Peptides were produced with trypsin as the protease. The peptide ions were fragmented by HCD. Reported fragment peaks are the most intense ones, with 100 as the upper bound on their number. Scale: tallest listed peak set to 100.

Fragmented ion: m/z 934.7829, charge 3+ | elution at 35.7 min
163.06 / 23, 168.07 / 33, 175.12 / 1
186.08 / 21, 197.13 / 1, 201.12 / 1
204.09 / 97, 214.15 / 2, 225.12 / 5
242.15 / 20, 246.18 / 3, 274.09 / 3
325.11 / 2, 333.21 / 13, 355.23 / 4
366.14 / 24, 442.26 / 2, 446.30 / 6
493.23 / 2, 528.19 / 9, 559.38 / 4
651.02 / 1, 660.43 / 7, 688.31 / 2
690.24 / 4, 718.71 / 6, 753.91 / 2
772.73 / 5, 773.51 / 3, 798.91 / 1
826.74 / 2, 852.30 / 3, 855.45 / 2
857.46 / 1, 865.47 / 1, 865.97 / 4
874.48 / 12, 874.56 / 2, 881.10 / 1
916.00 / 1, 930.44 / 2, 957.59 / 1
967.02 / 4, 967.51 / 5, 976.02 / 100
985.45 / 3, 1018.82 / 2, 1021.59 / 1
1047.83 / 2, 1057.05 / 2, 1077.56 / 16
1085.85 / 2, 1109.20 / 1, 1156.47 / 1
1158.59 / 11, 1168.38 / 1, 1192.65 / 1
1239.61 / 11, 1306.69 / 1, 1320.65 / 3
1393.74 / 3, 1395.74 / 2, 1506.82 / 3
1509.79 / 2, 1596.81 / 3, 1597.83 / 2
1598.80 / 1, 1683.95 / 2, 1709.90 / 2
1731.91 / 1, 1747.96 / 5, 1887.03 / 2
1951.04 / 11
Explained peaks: 168.07 -> oxonium HexNAc-2H2O, 186.08 -> oxonium HexNAc-H2O, 201.12 -> internal-LS, 204.09 -> oxonium HexNAc, 214.15 -> a2, 225.12 -> b2-NH3, 242.15 -> b2, 246.18 -> y2, 333.21 -> y3, 355.23 -> b3, 366.14 -> oxonium HexHexNAc, 442.26 -> b4, 446.30 -> y4, 528.19 -> oxonium Hex2HexNAc, 559.38 -> y5, 651.02 -> Y1(3+), 660.43 -> y6, 718.71 -> Y2(3+), 753.91 -> y14(2+), 772.73 -> Y3(3+), 773.51 -> y7, 826.74 -> Y4(3+), 874.48 -> Y0(2+), 874.56 -> y8, 957.59 -> y9-CH4SO, 976.02 -> Y1(2+), 1021.59 -> y9, 1077.56 -> Y2(2+), 1158.59 -> Y3(2+), 1192.65 -> y11, 1239.61 -> Y4(2+), 1306.69 -> y12, 1320.65 -> Y5(2+), 1393.74 -> y13, 1506.82 -> y14, 1747.96 -> Y0, 1951.04 -> Y1
Matches: {"LQLSNGN(+1054.37)M(+15.99)TLTLLSVK": "90%"}
Modified residues: an N-glycan of composition HexNAc2Hex4 on N7 and oxidation on M8; Chemical formula: C115H200N22O55S; Mass error: +0.7 ppm; Share of listed intensity explained: 82%; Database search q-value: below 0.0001